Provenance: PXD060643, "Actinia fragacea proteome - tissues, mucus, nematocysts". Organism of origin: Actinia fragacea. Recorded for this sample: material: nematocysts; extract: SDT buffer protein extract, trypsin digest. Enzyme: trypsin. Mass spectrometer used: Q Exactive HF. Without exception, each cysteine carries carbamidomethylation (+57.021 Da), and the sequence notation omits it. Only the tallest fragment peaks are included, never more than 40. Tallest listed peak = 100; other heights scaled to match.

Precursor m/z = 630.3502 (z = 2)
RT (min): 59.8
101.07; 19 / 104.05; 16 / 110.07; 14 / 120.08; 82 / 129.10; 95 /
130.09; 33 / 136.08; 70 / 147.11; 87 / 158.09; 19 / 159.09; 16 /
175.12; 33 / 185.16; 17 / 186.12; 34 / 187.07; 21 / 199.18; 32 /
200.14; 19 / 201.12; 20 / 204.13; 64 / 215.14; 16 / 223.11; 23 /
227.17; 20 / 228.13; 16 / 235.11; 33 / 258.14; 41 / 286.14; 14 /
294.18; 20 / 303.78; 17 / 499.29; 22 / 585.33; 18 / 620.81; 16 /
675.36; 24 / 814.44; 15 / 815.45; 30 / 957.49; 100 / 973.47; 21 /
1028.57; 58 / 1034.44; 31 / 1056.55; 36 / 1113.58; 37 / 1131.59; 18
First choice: (-17.03)-QFLFRPANVGK
Estimated confidence: good
Calculated monoisotopic mass: 1258.6822 Da
Precursor mass error: +2.9 ppm
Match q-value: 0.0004
Source protein: E1 ubiquitin-activating enzyme (LOC116294644, A0A6P8HP33)
Matched peaks: b(8) 957.49, y(1)-18 129.10, y(1) 147.11, immonium F 120.08, y(2) 204.13, a(9) 1028.57, b(10) 1113.58, b(9) 1056.55, y(2)-18 186.12, y(1)-17 130.09, b(5) 675.36, immonium Q 101.07, y(6) 585.33